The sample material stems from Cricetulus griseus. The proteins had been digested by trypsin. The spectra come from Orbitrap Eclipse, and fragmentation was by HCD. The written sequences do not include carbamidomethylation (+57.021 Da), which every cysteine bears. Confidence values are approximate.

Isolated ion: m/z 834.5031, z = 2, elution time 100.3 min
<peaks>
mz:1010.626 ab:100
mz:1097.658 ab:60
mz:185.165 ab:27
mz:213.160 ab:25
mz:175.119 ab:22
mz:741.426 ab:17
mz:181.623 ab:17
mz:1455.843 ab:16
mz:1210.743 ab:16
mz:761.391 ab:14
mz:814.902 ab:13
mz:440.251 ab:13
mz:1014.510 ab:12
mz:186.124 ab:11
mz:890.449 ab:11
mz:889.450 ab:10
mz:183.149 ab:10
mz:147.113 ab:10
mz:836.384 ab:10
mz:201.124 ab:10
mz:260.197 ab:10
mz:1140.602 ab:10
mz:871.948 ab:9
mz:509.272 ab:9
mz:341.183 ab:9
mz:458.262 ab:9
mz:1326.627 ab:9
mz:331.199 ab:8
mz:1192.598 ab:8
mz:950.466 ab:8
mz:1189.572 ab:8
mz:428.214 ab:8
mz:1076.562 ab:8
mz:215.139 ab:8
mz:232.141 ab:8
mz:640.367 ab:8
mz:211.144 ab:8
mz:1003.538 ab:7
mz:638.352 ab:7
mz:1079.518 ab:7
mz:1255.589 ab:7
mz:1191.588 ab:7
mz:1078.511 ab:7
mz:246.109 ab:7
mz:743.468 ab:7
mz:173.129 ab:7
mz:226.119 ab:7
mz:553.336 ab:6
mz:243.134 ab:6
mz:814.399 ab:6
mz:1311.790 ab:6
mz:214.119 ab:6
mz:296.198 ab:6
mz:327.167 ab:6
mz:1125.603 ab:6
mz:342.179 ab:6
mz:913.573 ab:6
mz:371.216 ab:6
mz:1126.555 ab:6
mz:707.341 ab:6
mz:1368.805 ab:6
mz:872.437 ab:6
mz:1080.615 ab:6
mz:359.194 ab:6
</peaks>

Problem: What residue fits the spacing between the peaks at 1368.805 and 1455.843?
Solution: The two peaks differ by 87.038; this matches serine (S), residue mass 87.032.

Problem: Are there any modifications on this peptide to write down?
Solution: No modification to report.

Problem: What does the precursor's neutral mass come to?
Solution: 1666.992 Da. Working: subtract the proton mass 1.00728 from the m/z, then multiply by 2.

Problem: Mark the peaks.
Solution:
| m/z | ion |
|---|---|
| 147.113 | y1 +K |
| 260.197 | y2 +L |
| 743.468 | y7 |
| 913.573 | y9 +GL |
| 1010.626 | y10 +P |
| 1097.658 | y11 +S |
| 1210.743 | y12 +L |
| 1311.790 | y13 +T |
| 1368.805 | y14 +G |
| 1455.843 | y15 +S |
| 213.160 | b2 +VL |
| 458.262 | b5 +SGT |
| 440.251 | b5-H2O |
| 553.336 | b6-H2O |
| 640.367 | b7-H2O |
| 185.165 | a2 |
| 173.129 | int(LS-CO) |
| 201.124 | int(LS) |
| 215.139 | int(TL) |
| 246.109 | int(SGT) |
| 359.194 | int(LSGT) |

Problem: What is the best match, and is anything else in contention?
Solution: VLSGTLSPGLAADLLLK
Reliability: very high

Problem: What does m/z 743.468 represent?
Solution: The peak at m/z 743.468 is assigned to y7, which represents the last 7 residues (AADLLLK), charge 1+.